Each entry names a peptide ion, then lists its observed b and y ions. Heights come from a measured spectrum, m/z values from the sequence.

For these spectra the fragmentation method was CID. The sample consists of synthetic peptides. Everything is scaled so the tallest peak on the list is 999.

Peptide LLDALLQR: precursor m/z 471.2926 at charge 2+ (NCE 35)
175.119	35	y1
227.175	236	b2
265.176	1	y4 2+
303.178	130	y2
342.202	105	b3
358.208	11	y6 2+
413.239	122	b4
414.751	38	y7 2+
416.262	294	y3
526.324	162	b5
529.346	164	y4
600.383	134	y5
639.408	89	b6
715.410	999	y6
767.466	47	b7
828.494	37	y7

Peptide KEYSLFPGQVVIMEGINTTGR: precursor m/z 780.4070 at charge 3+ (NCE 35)
232.140	76	y2
258.145	12	b2
274.643	2	y5 2+
311.166	11	b5 2+
331.185	11	y6 2+
333.188	94	y3
421.208	12	b3
424.217	13	y8 2+
433.226	17	b7 2+
434.236	178	y4
489.737	59	y9 2+
508.240	25	b4
525.766	20	b9 2+
546.279	57	y10 2+
548.279	344	y5
575.301	179	b10 2+
595.814	72	y11 2+
621.324	167	b5
624.835	160	b11 2+
645.348	311	y12 2+
661.363	256	y6
681.377	266	b12 2+
709.377	16	y13 2+
718.384	629	y7
737.888	156	y14 2+
746.897	322	b13 2+
768.393	999	b6
786.414	34	y15 2+
811.418	592	b14 2+
839.929	445	b15 2+
847.427	303	y8
859.948	83	y16 2+
865.445	60	b7
896.471	513	b16 2+
916.490	57	y17 2+
922.467	60	b8
953.493	511	b17 2+
978.467	256	y9
1004.016	432	b18 2+
1041.538	45	y19 2+
1050.526	71	b9
1054.540	857	b19 2+
1083.051	168	b20 2+
1091.551	192	y10
1106.059	50	y20 2+
1149.594	72	b10
1190.620	42	y11
1248.662	97	b11
1289.688	20	y12
1361.746	44	b12
1417.747	2	y13
1474.768	6	y14
1492.787	15	b13
1571.821	1	y15
1621.829	1	b14
1678.851	3	b15

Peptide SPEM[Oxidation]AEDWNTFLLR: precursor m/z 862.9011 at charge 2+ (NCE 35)
288.203	92	y2
314.135	143	b3
401.287	263	y3
461.170	166	b4
475.266	22	y7 2+
532.207	104	b5
548.355	318	y4
597.301	256	y9 2+
632.820	75	y10 2+
649.403	415	y5
661.250	269	b6
706.337	197	y11 2+
763.446	565	y6
770.859	82	y12 2+
776.277	369	b7
819.385	576	y13 2+
949.525	641	y7
962.356	119	b8
1064.552	860	y8
1076.399	30	b9
1177.447	142	b10
1193.595	999	y9
1264.632	451	y10
1324.515	79	b11
1411.667	257	y11
1437.599	63	b12
1550.683	137	b13

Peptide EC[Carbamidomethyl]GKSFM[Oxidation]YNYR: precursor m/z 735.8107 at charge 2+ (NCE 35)
281.618	7	b5 2+
290.081	40	b2
338.182	62	y2
347.102	37	b3
355.152	23	b6 2+
428.670	10	b7 2+
452.225	73	y3
455.200	103	y6 2+
475.197	50	b4
510.202	21	b8 2+
562.229	89	b5
591.274	312	y9 2+
615.289	132	y4
648.755	56	b10 2+
671.289	999	y10 2+
709.297	216	b6
762.324	113	y5
856.333	20	b7
909.392	195	y6
996.424	587	y7
1019.396	21	b8
1124.519	23	y8
1133.439	18	b9
1181.541	70	y9
1296.502	29	b10
1341.571	4	y10

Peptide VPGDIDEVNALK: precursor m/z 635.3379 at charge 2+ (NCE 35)
197.128	5	b2
254.150	2	b3
260.197	6	y2
331.234	6	y3
369.177	24	b4
394.711	1	y7 2+
445.277	18	y4
451.253	2	y8 2+
482.261	16	b5
537.277	1	y10 2+
544.345	21	y5
585.804	999	y11 2+
597.288	22	b6
673.388	47	y6
726.330	19	b7
788.415	90	y7
825.399	8	b8
901.499	48	y8
939.442	12	b9
1010.479	20	b10
1016.526	21	y9
1073.547	118	y10
1123.563	19	b11
1170.600	18	y11

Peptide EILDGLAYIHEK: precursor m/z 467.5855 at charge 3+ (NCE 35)
147.113	19	y1
207.111	9	y3 2+
243.134	112	b2
263.653	29	y4 2+
276.155	34	y2
345.184	93	y5 2+
356.218	20	b3
380.703	84	y6 2+
413.214	59	y3
437.245	27	y7 2+
523.269	568	y9 2+
526.298	72	y4
528.266	27	b5
563.301	49	b10 2+
579.811	999	y10 2+
627.822	25	b11 2+
636.353	159	y11 2+
641.350	46	b6
689.362	97	y5
712.388	46	b7
760.399	71	y6
873.483	1	y7
875.451	11	b8
930.504	3	y8
988.535	3	b9
1045.531	1	y9
1158.615	1	y10

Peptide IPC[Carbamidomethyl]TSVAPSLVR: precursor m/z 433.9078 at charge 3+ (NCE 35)
137.597	1	y2 2+
175.119	11	y1
194.139	1	y3 2+
211.144	2	b2
274.187	28	y2
286.182	999	y5 2+
321.700	108	y6 2+
371.175	8	b3
371.235	8	y7 2+
387.271	29	y3
465.274	2	y9 2+
472.222	2	b4
474.303	59	y4
545.290	4	y10 2+
559.254	13	b5
571.356	465	y5
593.816	9	y11 2+
642.393	19	y6
658.323	234	b6
729.360	266	b7
741.462	1	y7
828.494	1	y8
913.445	1	b9
929.541	1	y9